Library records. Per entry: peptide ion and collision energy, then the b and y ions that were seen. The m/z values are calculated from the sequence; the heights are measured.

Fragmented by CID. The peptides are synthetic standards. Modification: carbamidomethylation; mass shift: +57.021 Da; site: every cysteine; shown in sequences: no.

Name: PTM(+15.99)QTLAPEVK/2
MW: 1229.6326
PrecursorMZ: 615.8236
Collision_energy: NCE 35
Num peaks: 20
199.108 4 b(2)
246.181 25 y(2)
346.143 7 b(3)
375.224 2 y(3)
472.277 100 y(4)
474.202 16 b(4)
516.773 22 y(9) 2+
543.314 48 y(5)
567.297 16 y(10) 2+
575.249 25 b(5)
656.398 32 y(6)
688.333 14 b(6)
757.445 32 y(7)
759.371 41 b(7)
856.423 2 b(8)
885.504 30 y(8)
985.466 28 b(9)
1032.539 26 y(9)
1084.534 9 b(10)
1133.587 6 y(10)

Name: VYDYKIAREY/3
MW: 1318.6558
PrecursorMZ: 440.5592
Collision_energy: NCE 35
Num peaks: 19
182.081 13 y(1)
263.139 13 b(2)
269.635 1 y(4) 2+
311.124 1 y(2)
326.177 7 y(5) 2+
335.166 2 b(5) 2+
378.166 20 b(3)
390.224 7 y(6) 2+
391.708 2 b(6) 2+
427.226 3 b(7) 2+
467.225 2 y(3)
471.756 51 y(7) 2+
505.277 1 b(8) 2+
529.269 100 y(8) 2+
538.262 9 y(4)
569.798 8 b(9) 2+
610.801 81 y(9) 2+
651.346 10 y(5)
779.441 1 y(6)

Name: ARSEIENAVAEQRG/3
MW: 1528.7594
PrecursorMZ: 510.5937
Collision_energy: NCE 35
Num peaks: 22
280.643 4 y(5) 2+
330.177 8 y(6) 2+
360.199 6 y(3)
365.696 1 y(7) 2+
400.698 1 b(7) 2+
422.717 3 y(8) 2+
436.217 18 b(8) 2+
485.751 100 b(9) 2+
487.239 2 y(9) 2+
489.242 20 y(4)
521.270 9 b(10) 2+
543.781 1 y(10) 2+
557.304 2 b(5)
560.279 48 y(5)
585.791 8 b(11) 2+
649.820 3 b(12) 2+
659.347 10 y(6)
686.347 2 b(6)
730.384 1 y(7)
800.390 1 b(7)
871.427 10 b(8)
970.495 2 b(9)